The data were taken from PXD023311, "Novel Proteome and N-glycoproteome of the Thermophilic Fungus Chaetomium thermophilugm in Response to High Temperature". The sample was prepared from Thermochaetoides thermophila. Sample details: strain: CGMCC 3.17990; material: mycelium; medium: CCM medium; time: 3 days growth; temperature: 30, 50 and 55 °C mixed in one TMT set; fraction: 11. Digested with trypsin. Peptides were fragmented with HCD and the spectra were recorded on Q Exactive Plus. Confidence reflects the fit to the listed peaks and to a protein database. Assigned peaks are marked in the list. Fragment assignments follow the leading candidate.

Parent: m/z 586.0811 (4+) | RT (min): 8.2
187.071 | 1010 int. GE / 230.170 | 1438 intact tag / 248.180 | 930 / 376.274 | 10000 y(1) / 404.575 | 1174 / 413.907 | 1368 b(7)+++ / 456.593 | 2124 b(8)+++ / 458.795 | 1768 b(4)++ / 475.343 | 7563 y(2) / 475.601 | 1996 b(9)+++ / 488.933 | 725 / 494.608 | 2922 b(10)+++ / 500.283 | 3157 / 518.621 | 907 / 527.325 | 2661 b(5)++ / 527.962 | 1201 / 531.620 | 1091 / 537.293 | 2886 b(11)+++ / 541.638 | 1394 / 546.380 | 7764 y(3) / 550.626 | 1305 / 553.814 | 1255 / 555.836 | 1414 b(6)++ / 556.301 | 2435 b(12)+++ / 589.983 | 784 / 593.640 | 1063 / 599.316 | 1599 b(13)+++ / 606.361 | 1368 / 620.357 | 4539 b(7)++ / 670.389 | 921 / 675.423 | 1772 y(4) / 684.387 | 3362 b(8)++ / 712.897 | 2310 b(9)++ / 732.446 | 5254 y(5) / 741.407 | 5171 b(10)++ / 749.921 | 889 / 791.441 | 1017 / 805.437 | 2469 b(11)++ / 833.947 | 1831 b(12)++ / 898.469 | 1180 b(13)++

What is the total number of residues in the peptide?
Peptide length = 16 residues.

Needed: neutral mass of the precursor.
Evaluating 4 × (m/z − 1.00728) gives 2340.295 Da.

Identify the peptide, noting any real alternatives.
(+229.16)-TK(+229.16)VEHGEQGGQGEAVK(+229.16), almost certain, 99%

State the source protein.
Uncharacterized protein (CTHT_0000880, G0RYX1, Chaetomium thermophilum), residues 222 to 237.

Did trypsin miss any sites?
Number missed: 1, directly after K2.

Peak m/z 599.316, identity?
Ion: b(13)+++. m/z: 599.316. Corresponds to the first 13 residues (TKVEHGEQGGQGE), charge 3+.